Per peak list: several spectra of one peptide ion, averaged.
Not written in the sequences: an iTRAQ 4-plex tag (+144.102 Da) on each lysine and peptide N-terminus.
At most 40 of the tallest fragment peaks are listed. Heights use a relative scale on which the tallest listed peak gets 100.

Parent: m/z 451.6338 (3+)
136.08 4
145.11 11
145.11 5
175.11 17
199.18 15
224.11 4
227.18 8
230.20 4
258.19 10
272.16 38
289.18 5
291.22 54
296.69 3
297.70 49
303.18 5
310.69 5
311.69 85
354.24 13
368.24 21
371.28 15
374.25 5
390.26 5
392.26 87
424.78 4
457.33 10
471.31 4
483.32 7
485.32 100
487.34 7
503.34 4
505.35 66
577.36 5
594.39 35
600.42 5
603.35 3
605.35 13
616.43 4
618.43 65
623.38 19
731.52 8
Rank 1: LINHLLLTK - firm, 99%
Modifications: only the fixed ones | Chemical formula: C58[13C]6H113N15[15N]2O14 | Calculated mass: 1351.8795 Da | Intensity explained: 72% | Cleavages seen: 8 of 8 | Stretches of unproven order: none
Identified fragments: 145.11 = whole tag; 199.18 = internal LL-CO; 227.18 = internal LL; 230.20 = a1; 258.19 = b1; 291.22 = y1; 303.18 = b4-NH3++; 311.69 = b4++; 368.24 = b5++; 371.28 = b2; 374.25 = y2-H2O; 392.26 = y2; 424.78 = b6++; 457.33 = a3; 485.32 = b3; 487.34 = y3-H2O; 505.35 = y3; 600.42 = y4-H2O; 605.35 = b4-NH3; 618.43 = y4; 731.52 = y5

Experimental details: The biological material was derived from Plasmodium falciparum. Note that fragmentation was by HCD.